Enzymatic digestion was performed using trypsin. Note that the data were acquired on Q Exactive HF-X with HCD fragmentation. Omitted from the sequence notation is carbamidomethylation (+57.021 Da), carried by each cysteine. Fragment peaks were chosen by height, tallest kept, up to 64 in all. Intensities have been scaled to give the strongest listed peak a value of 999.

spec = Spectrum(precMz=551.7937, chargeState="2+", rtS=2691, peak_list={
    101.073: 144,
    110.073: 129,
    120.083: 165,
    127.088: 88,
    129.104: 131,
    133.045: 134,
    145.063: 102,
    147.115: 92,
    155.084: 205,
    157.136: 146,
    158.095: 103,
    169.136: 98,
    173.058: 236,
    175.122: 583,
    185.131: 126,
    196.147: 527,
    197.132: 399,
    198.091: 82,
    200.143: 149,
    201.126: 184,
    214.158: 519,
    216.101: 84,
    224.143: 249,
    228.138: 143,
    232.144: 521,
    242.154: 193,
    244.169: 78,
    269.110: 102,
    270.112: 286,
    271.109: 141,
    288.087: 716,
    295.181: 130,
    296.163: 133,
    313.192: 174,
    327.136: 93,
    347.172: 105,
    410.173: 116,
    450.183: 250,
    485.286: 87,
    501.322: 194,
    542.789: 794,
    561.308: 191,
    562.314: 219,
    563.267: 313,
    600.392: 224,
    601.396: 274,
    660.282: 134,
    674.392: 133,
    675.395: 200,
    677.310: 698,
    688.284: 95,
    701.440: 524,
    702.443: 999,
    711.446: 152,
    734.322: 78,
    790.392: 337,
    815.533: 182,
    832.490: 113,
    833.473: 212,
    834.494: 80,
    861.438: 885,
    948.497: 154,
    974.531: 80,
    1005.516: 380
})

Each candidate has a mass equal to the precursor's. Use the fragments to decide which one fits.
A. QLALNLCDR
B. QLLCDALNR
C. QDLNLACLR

Candidate A: QLALNLCDR. b and y ion matches: 8 for A, 3 for B and 1 for C.

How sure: almost certain
Ions assigned: a1 at 101.073 | C(cam) immonium at 133.045 | y1-NH3 at 158.095 | y1 at 175.122 | a2 at 214.158 | b2-H2O at 224.143 | b2 at 242.154 | b3-H2O at 295.181 | b3-NH3 at 296.163 | b3 at 313.192 | y3 at 450.183 | precursor-H2O²⁺ at 542.789 | y4 at 563.267 | y5-NH3 at 660.282 | y5 at 677.310 | y6 at 790.392 | y7 at 861.438 | y8 at 974.531
Looks chimeric with: DGDITVNIVR (2+), giving b2 at 173.058 | b3 at 288.087 | y4 at 501.322 | y5 at 600.392 | y6 at 701.440